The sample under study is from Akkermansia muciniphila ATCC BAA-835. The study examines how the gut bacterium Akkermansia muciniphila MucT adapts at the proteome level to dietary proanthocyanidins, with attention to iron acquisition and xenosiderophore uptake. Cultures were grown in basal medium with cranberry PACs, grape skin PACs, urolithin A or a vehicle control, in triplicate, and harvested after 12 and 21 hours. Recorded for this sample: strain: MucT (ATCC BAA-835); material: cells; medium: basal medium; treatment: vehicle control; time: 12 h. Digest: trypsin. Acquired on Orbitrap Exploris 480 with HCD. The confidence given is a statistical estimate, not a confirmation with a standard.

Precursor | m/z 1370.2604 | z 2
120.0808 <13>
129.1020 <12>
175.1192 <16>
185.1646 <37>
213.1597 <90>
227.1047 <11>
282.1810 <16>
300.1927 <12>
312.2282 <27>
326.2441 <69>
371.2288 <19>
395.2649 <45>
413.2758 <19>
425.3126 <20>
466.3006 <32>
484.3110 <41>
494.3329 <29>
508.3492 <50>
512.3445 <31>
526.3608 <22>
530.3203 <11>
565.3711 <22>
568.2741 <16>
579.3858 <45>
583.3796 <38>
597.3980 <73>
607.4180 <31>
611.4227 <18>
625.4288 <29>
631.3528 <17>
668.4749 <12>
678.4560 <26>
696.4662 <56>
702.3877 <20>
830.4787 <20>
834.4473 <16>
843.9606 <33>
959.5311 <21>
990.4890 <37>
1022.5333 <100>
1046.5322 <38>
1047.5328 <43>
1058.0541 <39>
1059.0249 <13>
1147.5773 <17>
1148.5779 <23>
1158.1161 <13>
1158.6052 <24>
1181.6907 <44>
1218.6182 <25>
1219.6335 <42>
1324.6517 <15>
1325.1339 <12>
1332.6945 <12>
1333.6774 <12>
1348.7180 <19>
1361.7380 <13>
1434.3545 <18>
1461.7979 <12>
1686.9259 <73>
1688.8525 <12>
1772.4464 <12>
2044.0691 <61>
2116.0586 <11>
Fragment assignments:
1022.5333: y19(2+)
213.1597: b2
1686.9259: y16
326.2441: b3
2044.0691: y19
696.4662: b7
1058.0541: y20(2+)
185.1646: a2
843.9606: y16(2+)
512.3445: b5
607.4180: b6-18
625.4288: b6
494.3329: b5-18
678.4560: b7-18
959.5311: y9
702.3877: y7
830.4787: y8
425.3126: b4
1348.7180: y12
371.2288: internal IEK
413.2758: internal LLVS
631.3528: y6
175.1192: y1
282.1810: internal LAP
1361.7380: p-17(2+)
120.0808: F immonium
1158.1161: y22(2+)
1461.7979: y13
668.4749: a7
300.1927: internal LVS
227.1047: internal PE
Possible identities:
- VLLVSLAPEMPGAIEFIEKATANGIR 99%
PTMs: none
Elemental formula: C124H207N31O36S
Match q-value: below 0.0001
Species: Akkermansia muciniphila
Neutral mass: 2738.506 Da
Stretches of unproven order: V1-L2, P8-M10, P11-A13, E15-I17, T21-I25